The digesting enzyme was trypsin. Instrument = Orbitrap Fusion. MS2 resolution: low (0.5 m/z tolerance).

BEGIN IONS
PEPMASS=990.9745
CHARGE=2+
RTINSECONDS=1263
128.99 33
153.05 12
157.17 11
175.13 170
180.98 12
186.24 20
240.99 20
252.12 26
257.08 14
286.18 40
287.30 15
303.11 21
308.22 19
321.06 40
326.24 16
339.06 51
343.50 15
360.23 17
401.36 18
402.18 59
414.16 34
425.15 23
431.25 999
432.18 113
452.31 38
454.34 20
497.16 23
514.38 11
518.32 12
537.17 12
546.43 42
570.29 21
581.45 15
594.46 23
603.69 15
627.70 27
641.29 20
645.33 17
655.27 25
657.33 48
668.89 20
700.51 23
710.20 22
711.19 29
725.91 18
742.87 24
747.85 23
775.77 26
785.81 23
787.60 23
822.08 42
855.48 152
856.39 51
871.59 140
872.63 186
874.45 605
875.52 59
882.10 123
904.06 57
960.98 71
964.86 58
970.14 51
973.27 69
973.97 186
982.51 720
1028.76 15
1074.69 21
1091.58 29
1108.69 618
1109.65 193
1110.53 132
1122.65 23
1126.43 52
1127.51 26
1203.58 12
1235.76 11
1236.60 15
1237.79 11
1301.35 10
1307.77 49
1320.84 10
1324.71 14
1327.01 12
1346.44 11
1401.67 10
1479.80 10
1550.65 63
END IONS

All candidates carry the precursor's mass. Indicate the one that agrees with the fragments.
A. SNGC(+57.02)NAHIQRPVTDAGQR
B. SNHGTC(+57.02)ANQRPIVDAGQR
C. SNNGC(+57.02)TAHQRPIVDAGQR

B
Matched b and y ions stand at 11 for A, 21 for B and 14 for C.

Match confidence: 99%
Fragment assignments: y1 (175.13), y2-NH3 (286.18), y2 (303.11), b3-H2O (321.06), b3 (339.06), y4-NH3 (414.16), y4 (431.25), y4 iso1 (432.18), b5 (497.16), y5 (546.43), y10^2 (570.29), b6 (657.33), b7-H2O (710.20), b7-NH3 (711.19), y13^2 (742.87), y15^2 (822.08), y8 (855.48), y8 iso1 (856.39), y10-NH3 (1122.65), b10 (1126.43), b10 iso1 (1127.51), y12-NH3 (1307.77), b14 (1550.65)